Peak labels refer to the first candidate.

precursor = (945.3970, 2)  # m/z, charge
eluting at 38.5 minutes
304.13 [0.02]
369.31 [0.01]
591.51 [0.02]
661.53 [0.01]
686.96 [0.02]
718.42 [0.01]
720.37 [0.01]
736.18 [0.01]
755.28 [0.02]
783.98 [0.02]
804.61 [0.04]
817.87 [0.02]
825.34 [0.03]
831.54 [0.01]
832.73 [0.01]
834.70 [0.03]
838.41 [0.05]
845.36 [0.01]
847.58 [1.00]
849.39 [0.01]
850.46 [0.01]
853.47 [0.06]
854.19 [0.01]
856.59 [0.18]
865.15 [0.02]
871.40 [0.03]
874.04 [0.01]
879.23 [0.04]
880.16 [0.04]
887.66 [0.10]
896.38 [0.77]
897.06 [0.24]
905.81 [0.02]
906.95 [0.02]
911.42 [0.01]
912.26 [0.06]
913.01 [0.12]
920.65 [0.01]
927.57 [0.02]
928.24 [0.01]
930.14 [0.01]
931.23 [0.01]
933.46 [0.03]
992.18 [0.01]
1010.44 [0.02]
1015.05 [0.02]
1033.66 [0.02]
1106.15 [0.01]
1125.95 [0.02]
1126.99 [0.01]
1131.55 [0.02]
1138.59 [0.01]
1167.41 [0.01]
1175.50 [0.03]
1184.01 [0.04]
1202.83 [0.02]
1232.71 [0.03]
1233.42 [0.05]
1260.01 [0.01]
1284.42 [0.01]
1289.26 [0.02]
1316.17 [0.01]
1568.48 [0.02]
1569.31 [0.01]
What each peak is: 591.51 (y4) | 1568.48 (y12) | 853.47 (y13 2+ +H) | 804.61 (y13-H3PO4 2+) | 896.38 (precursor-H3PO4 2+) | 1569.31 (y12 isotope)
Possible identities: {"ALHGAQT[Phospho]S[Phospho]DEERFLR": "90%"}
Mods: phosphorylation on T7 and phosphorylation on S8
Calculated mass: 1888.7870 Da
Precursor error: -4.0 ppm
Taxon: Mus musculus
Precursor neutral mass: 1888.779 Da

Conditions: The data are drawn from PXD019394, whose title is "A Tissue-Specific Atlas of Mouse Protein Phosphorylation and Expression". The specimen is from Mus musculus. Experimental condition: run type: fraction series; material: testis; extract: phosphopeptides, SCX-IMAC enrichment; fraction: 10. Protease: trypsin. MS/MS on LTQ Orbitrap, fragmentation by CID. The fragment scans are low resolution (about ±0.5 m/z).